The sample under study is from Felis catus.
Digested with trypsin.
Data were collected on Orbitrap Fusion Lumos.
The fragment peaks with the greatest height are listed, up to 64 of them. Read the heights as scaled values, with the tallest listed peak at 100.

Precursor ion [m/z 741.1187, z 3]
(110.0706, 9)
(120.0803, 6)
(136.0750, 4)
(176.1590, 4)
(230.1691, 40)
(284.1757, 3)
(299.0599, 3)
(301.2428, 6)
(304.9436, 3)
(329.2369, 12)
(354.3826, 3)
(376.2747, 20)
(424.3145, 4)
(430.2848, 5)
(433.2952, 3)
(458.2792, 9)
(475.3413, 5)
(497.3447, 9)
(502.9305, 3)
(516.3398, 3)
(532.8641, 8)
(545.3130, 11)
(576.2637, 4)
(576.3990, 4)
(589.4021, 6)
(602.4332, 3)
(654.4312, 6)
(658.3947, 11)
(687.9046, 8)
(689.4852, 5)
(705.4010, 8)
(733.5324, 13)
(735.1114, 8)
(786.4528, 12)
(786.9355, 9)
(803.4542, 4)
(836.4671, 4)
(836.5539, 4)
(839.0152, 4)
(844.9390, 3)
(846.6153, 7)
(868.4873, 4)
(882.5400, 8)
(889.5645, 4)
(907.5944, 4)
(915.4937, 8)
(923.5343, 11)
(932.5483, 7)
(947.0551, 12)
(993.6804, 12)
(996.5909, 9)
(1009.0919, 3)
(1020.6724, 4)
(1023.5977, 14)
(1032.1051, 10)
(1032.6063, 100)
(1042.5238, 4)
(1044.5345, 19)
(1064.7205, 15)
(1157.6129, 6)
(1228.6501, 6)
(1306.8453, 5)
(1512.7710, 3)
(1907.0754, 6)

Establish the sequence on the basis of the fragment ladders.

The precursor at m/z 741.1187 with charge 3+ has a neutral mass of 2220.334 Da.

y series | from C-terminus | start H2O + H+ (19.018):
y1 376.2747: +357.2569 = K(+229.16)
y2 733.5324: +357.2577 = K(+229.16)
y3 846.6153: +113.0829 = L/I
y4 993.6804: +147.0651 = F
y5 1064.7205: +71.0401 = A
y7 1306.8453: +242.1248 = perhaps E + L/I (order unknown)
End of the y ladder to MH+: 914.50 = an unresolved gap

b ions, from the N-terminus, starting at a proton (1.007):
b1 329.2369: +328.2296 = V with the terminal +229.16
b2 458.2792: +129.0423 = E
b3 545.3130: +87.0338 = S
b4 658.3947: +113.0817 = L/I
b5 786.4528: +128.0581 = Q
b6 915.4937: +129.0409 = E
b7 1044.5345: +129.0408 = E
b8 1157.6129: +113.0784 = L/I
b9 1228.6501: +71.0372 = A

matched_peptide = [+229.1629]-VESLQEEIAFLK[+229.1629]K[+229.1629]; calculated_mass = 2220.334 Da. Telling L from I takes more than these masses.

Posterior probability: 99%
Explained peaks:
230.1691 intact tag
376.2747 y1+
1044.5345 b7+
1064.7205 y5+
733.5324 y2+
329.2369 b1+
993.6804 y4+
786.4528 b5+
947.0551 y12++
545.3130 b3+
658.3947 b4+
923.5343 b12++
497.3447 y4++
458.2792 b2+
735.1114 precursor-H2O+++
882.5400 y11++
915.4937 b6+
532.8641 y5++
846.6153 y3+
1157.6129 b8+
589.4021 y6++
1228.6501 b9+
301.2428 a1+
120.0803 imm(F)
1306.8453 y7+
430.2848 a2+
839.0152 y10++